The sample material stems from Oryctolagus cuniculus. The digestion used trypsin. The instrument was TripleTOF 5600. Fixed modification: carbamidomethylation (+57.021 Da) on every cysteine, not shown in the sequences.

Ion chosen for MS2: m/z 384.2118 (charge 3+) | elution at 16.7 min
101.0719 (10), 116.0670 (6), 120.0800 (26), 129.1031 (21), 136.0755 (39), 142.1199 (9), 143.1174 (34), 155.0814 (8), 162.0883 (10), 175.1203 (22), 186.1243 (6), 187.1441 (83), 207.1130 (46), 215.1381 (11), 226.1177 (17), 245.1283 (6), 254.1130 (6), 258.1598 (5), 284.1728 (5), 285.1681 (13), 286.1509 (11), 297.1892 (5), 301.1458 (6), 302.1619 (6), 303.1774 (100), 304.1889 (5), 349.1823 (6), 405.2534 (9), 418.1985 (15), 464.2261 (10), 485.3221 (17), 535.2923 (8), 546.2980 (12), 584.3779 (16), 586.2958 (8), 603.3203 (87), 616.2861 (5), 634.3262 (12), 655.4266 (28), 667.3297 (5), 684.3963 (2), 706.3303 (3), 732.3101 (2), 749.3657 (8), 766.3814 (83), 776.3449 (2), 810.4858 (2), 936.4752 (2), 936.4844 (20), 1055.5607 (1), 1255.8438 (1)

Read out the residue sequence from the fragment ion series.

Precursor m/z 384.2118, charge 3+, neutral mass 1149.614 Da.

From a start of water plus a proton (19.018), the y ions read from the C-terminal end:
y1 175.1203: +156.1025 = R
y2 303.1774: +128.0571 = Q
y3 418.1985: +115.0211 = D
y4 546.2980: +128.0995 = K
y5 603.3203: +57.0223 = G
y6 766.3814: +163.0611 = Y
y8 936.4844: +170.1030 = a mass that would fit A + V, or G + L/I
MH+ exceeds the last y ion by 214.14, corresponding to a mass that would fit L/I + T

Result: [214.14][170.1030]YGKDQR, incomplete where a mass is shown.

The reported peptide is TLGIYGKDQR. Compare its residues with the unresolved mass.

214.14: TL, 214.132 by calculation
170.1030: GI, 170.106 by calculation
Its calculated mass is 1149.614 Da, and the precursor gives 1149.614.

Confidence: 99%
Ion assignments: 101.0719 is immonium Q, 136.0755 is immonium Y, 175.1203 is y1+, 186.1243 is int. GK, 187.1441 is a2+, 215.1381 is b2+, 285.1681 is y2-H2O+, 286.1509 is y2-NH3+, 302.1619 is y5++, 303.1774 is y2+, 418.1985 is y3+, 546.2980 is y4+, 586.2958 is y5-NH3+, 603.3203 is y5+, 749.3657 is y6-NH3+, 766.3814 is y6+, 936.4844 is y8+